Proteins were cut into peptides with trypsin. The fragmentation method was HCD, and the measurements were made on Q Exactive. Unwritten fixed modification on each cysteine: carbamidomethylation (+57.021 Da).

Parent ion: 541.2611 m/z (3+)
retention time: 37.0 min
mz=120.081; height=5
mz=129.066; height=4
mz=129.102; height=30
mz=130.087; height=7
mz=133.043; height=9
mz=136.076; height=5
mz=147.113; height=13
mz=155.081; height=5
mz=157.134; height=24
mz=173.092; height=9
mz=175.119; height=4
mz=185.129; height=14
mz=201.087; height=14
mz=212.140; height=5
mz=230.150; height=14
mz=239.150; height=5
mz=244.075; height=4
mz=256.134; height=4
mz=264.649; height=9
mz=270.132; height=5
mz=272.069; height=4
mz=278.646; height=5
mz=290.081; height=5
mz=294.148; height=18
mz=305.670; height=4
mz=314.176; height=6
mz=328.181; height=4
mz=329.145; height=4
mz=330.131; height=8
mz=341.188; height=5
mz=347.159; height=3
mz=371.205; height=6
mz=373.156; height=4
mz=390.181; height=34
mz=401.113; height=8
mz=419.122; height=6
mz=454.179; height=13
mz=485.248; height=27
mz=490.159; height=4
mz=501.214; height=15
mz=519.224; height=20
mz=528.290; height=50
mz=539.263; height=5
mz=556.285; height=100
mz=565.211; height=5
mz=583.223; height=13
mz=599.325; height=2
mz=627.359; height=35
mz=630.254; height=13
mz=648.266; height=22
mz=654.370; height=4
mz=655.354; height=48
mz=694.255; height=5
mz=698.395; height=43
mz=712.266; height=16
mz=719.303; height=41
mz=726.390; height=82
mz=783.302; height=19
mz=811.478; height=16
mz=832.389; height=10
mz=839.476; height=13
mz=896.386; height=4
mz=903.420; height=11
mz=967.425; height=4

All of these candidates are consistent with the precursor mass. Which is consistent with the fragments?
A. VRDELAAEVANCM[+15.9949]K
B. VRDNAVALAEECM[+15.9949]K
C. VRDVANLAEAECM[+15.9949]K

(B)

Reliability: near certain, 99%
What each peak is: {"120.081": "b2-NH3 2+", "129.102": "y1-H2O", "130.087": "y1-NH3", "133.043": "imm. C(cam)", "147.113": "y1", "157.134": "int. AL-CO", "173.092": "int. AE-CO", "185.129": "int. AL", "201.087": "int. AE", "230.150": "y2-CH4SO", "239.150": "b2-NH3", "270.132": "b5-NH3 2+", "272.069": "int. EC-H2O", "278.646": "b5 2+", "290.081": "int. EC", "294.148": "y2", "328.181": "b6 2+", "330.131": "int. AEE", "371.205": "b3", "390.181": "y3-CH4SO", "401.113": "int. EEC-H2O", "419.122": "int. EEC", "454.179": "y3", "485.248": "b4", "490.159": "int. AEEC", "519.224": "y4-CH4SO", "528.290": "a5", "539.263": "b5-NH3", "556.285": "b5", "565.211": "y4-H2O", "583.223": "y4", "627.359": "a6", "648.266": "y5-CH4SO", "655.354": "b6", "694.255": "y5-H2O", "698.395": "a7", "712.266": "y5", "719.303": "y6-CH4SO", "726.390": "b7", "783.302": "y6", "811.478": "a8", "832.389": "y7-CH4SO", "839.476": "b8", "896.386": "y7", "903.420": "y8-CH4SO", "967.425": "y8"}